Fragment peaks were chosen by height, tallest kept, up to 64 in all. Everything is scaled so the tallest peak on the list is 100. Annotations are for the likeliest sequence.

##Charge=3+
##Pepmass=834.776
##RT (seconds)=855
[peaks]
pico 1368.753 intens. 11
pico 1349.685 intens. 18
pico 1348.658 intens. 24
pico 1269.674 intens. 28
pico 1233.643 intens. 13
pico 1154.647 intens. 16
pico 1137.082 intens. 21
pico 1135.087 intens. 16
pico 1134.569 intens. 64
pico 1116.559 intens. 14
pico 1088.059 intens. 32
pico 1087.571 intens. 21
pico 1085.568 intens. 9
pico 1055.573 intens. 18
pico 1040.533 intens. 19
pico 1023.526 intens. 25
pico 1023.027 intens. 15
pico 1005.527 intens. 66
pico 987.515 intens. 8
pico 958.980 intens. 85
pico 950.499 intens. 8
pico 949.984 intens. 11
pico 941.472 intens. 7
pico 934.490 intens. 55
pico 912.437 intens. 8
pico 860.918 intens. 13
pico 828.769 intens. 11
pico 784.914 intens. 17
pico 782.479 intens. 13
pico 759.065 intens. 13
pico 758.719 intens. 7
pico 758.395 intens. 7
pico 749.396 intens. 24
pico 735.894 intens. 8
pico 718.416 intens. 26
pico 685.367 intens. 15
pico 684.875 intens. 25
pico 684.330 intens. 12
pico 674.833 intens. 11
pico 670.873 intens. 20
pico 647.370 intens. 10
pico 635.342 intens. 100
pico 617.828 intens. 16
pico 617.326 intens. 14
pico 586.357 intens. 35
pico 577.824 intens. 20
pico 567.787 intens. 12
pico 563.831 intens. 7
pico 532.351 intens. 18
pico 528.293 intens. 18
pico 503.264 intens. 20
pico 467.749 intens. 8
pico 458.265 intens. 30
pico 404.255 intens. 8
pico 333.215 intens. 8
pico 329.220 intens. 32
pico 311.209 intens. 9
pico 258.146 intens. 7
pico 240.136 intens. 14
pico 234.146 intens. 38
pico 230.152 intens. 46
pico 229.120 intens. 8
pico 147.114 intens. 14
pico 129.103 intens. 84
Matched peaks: 147.114 is y1; 234.146 is y2; 333.215 is y3; 404.255 is y4; 532.351 is y5; 647.370 is y6; 718.416 is y7; 934.490 is y9; 467.749 is y9 2+; 1005.527 is y10; 503.264 is y10 2+; 1134.569 is y11; 567.787 is y11 2+; 1233.643 is y12; 617.326 is y12 2+; 1348.658 is y13; 674.833 is y13 2+; 860.918 is y17 2+; 958.980 is y19 2+; 1023.027 is y20 2+; 1137.082 is y22 2+; 758.395 is y22 3+; 230.152 is b2; 329.220 is b3; 458.265 is b4; 586.357 is b5; 782.479 is b7; 1055.573 is b10; 528.293 is b10 2+; 1154.647 is b11; 577.824 is b11 2+; 1269.674 is b12; 635.342 is b12 2+; 1368.753 is b13; 684.875 is b13 2+; 749.396 is b14 2+; 784.914 is b15 2+; 1135.087 is b22 2+; 129.103 is y1-H2O; 987.515 is y10-H2O; 1116.559 is y11-H2O; 949.984 is y19-H2O 2+; 311.209 is b3-H2O; 828.769 is parent-H2O 3+; 229.120 is int(VE); 240.136 is int(EK-H2O); 258.146 is int(EK); 617.828 is y12 2+ iso1; 1023.526 is y20 2+ iso1
Candidate: TKVEKPVSGEVDVEATDADKAVSK (secure, 99%)
Mods: none; Calculated monoisotopic mass: 2501.2861 Da; Matched intensity: 86%; Bonds covered: 18 of 23; Stretches of unproven order: T1-K2, P6-V7, S8-E10, T16-D17

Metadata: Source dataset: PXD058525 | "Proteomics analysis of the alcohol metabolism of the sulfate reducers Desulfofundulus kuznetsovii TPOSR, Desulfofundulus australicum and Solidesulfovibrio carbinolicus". The sample: material: cells; genotype: wild type; treatment: electron donor: ethanol; dose: 20 mM; medium: sulfate basal medium with cobalt and vitamin B12; time: mid-exponential phase. Digestion of the proteins employed trypsin. Peptides were fragmented with HCD and the spectra were recorded on Orbitrap Exploris 480.